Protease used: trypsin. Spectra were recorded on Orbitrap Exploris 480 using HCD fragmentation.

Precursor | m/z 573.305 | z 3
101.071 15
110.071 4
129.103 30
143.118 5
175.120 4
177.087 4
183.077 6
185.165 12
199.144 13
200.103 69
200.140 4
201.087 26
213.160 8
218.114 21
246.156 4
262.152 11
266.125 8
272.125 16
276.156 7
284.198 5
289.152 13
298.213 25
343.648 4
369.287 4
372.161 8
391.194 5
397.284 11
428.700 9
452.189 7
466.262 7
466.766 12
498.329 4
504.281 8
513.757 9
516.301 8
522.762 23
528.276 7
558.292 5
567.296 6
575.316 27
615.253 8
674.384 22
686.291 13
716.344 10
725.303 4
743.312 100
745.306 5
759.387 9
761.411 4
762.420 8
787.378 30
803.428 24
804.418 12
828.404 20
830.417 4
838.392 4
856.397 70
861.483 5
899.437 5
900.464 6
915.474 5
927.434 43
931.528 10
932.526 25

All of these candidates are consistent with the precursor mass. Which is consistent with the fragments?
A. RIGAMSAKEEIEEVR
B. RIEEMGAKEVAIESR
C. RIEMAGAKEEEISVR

The peptide is RIEEMGAKEVAIESR (B).

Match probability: 0.99
Peak assignments: 787.378 [b7], 575.316 [y5], 803.428 [y7], 522.762 [b9²⁺], 674.384 [y6], 262.152 [y2], 716.344 [b6], 931.528 [y8], 759.387 [a7], 513.757 [b9-H2O²⁺], 504.281 [y4], 466.262 [y8²⁺], 528.276 [b4], 567.296 [precursor-H2O³⁺], 391.194 [y3], 558.292 [y5-NH3], 284.198 [internal VAI], 915.474 [b8], 175.120 [y1]